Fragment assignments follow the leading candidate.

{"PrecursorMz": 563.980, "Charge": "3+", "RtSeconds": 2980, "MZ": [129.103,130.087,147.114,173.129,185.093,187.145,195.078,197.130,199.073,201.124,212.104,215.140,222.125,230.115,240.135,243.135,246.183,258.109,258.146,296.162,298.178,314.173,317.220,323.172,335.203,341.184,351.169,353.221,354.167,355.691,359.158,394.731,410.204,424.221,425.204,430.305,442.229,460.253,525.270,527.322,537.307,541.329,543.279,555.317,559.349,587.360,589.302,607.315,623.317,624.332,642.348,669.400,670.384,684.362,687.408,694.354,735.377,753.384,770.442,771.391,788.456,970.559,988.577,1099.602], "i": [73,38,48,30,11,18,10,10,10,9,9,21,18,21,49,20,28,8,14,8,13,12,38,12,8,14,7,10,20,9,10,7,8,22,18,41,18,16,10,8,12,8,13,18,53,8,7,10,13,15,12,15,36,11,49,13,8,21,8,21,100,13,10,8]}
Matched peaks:
y1 +K: 147.11
y2 +V: 246.18
y3 +A: 317.22
y4 +L: 430.31
y5 +Q(+0.98): 559.35
y6 +Q: 687.41
y7 +T: 788.46
y7²⁺: 394.73
y9 +SL: 988.58
b2 +EK: 258.15
y1-H2O: 129.10
y1-NH3: 130.09
y6-NH3: 670.38
y7-H2O: 770.44
y9-H2O: 970.56
y10-H2O: 1099.60
b2-H2O: 240.14
b3-H2O: 341.18
b4-H2O: 442.23
b5-H2O: 555.32
b6-H2O: 684.36
b7-H2O: 771.39
internal-SL-CO: 173.13
internal-TL-CO: 187.15
internal-TL-H2O: 197.13
internal-SL: 201.12
internal-TQ-H2O: 212.10
internal-TL: 215.14
internal-TQ: 230.12
internal-LE: 243.14
internal-QQ(+0.98): 258.11
internal-Q(+0.98)LA: 314.17
internal-TQQ(+0.98): 359.16
Best hit: EKTTLESLTQQ(+0.98)LAVK, 90%
Modified residues: deamidation on Q11
Elemental formula: C73H128N18O27
Calculated mass: 1688.9196 Da
Cleavages seen: 9 of 14
From protein: Transcription factor SOX-5 (SOX5, P35711)
Location: 497-511
Species: Homo sapiens
Observed mass: 1688.918 Da

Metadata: Sample: Homo sapiens. Protease: trypsin. Fragmentation: HCD.